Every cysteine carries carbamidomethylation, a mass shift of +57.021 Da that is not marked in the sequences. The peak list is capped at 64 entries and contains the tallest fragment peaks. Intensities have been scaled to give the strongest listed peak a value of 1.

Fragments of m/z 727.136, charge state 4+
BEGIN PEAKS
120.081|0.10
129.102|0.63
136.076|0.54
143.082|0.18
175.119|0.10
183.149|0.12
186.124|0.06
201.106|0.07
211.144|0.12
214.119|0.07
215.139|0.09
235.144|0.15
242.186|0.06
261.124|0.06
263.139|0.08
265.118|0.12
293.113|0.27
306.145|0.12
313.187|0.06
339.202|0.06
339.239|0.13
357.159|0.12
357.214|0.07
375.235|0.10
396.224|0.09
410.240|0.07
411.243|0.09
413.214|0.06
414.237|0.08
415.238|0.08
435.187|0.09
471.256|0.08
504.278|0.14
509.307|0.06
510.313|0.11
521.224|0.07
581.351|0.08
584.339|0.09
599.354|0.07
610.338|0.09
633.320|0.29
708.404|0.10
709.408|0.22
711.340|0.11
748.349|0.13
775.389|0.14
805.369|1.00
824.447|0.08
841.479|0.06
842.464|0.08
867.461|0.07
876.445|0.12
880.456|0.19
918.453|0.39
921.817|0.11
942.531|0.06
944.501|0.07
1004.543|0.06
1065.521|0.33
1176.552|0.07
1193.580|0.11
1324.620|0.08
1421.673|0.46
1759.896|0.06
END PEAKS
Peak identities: y1 at 175.119, y3 at 375.235, y4 at 504.278, y5 at 633.320, y6 at 748.349, y7 at 805.369, y8 at 918.453, y9 at 1065.521, y10 at 1193.580, y11 at 1324.620, y12 at 1421.673, y12++ at 711.340, y13++ at 775.389, y15 at 1759.896, y15++ at 880.456, y16++ at 944.501, y21+++ at 824.447, y22+++ at 867.461, y23+++ at 921.817, b1 at 143.082, b2 at 306.145, b3 at 435.187, y10-NH3 at 1176.552, int PI-CO at 183.149, int PI at 211.144, int LK at 242.186, int YE-CO at 265.118, int YE at 293.113, int LKP at 339.239, int PMQ at 357.159, int LDK at 357.214, int LDKN at 471.256, int YELD at 521.224, imm. F at 120.081, imm. Y at 136.076
Possible identities:
#1 (carb)-VYELDKNLKPIKPMQFLGDEETVR | 0.99
Mods: carbamylation on the N-terminus; Formula: C130H209N33O40S; Source protein: Phosphoglycerate mutase 1 (PGAM1, P18669); Protein positions: 217-240; Protein's organism: Homo sapiens; Neutral mass: 2904.515 Da; Residues the ladder does not order: L4-L8, P10-I11, T22-V23

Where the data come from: Derived from Homo sapiens. Experimental condition: clinical group: histologically normal; time: adult; material: natural killer cells; extract: basic reversed-phase peptide fractionation; method: basic reversed-phase fractionation, LTQ Orbitrap Elite; fraction: 21. The fragmentation method was HCD.